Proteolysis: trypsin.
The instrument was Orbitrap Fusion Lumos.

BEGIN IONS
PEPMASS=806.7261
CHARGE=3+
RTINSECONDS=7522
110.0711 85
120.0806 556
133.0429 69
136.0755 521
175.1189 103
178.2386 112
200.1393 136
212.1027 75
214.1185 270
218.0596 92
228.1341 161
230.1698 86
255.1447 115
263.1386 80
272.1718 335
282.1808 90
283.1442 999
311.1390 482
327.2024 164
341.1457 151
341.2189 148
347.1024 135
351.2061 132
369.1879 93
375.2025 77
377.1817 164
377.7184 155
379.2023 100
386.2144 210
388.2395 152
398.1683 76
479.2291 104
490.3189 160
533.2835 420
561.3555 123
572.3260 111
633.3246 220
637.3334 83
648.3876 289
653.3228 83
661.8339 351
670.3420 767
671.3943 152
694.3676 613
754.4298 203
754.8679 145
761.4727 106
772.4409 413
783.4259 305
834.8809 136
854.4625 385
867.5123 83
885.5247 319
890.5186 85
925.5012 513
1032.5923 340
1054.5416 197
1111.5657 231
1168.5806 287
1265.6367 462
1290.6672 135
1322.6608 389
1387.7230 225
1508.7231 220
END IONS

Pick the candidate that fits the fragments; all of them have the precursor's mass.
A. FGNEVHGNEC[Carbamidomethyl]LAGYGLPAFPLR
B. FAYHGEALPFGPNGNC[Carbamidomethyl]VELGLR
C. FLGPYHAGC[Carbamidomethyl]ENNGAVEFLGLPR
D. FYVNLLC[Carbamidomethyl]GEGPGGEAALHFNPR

Selected: D, FYVNLLC[Carbamidomethyl]GEGPGGEAALHFNPR.

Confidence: confident
Assignments: 110.07 H immonium; 120.08 F immonium; 133.04 C(cam) immonium; 136.08 Y immonium; 175.12 y1; 200.14 internal-NL-CO; 212.10 internal-NP; 214.12 internal-VN; 218.06 internal-C[Carbamidomethyl]G; 228.13 internal-NL; 255.14 y2-NH3; 263.14 internal-YV; 272.17 y2; 283.14 a2; 311.14 b2; 327.20 internal-VNL; 341.15 internal-GEGP; 341.22 internal-NLL; 347.10 internal-C[Carbamidomethyl]GE; 369.19 y3-NH3; 377.18 internal-YVN; 386.21 y3; 533.28 y4; 633.32 y12²⁺; 637.33 b5; 661.83 y13²⁺; 670.34 y5; 754.87 y15²⁺; 783.43 y6; 834.88 y16²⁺; 854.46 y7; 925.50 y8; 1054.54 y9; 1111.57 y10; 1168.58 y11; 1265.64 y12; 1322.66 y13; 1508.72 y15